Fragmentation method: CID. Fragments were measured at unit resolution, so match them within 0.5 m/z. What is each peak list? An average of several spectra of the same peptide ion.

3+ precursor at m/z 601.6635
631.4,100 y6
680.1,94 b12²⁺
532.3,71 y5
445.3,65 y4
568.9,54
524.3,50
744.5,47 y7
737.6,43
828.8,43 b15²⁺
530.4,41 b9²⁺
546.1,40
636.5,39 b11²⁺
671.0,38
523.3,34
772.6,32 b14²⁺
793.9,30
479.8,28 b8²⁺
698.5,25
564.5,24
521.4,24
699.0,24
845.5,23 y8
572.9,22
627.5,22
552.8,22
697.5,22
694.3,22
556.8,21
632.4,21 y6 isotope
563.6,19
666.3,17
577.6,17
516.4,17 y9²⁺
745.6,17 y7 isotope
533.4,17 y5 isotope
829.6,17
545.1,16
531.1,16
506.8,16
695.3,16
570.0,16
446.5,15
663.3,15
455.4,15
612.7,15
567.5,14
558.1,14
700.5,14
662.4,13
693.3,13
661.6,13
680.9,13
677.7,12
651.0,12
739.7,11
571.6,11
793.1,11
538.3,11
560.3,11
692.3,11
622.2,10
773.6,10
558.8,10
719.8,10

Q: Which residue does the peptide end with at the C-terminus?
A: That is lysine (K).

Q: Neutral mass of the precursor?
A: Applying (m/z − 1.00728) × 3 yields 1801.969 Da.

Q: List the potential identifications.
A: TRSLGEQWTLVSGQLK 0.99

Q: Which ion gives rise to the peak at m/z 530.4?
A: Ion b9²⁺ is the peak at m/z 530.4: the first 9 residues (TRSLGEQWT), charge 2+.

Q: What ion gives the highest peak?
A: That's y6 at m/z 631.4, in other words the last 6 residues (VSGQLK), charge 1+.

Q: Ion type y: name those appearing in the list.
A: y4, y5, y6, y7, y8 and y9.

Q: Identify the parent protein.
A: Probable phosphoserine phosphatase (SPBC3H7.07c, O74382), residues 28 to 43.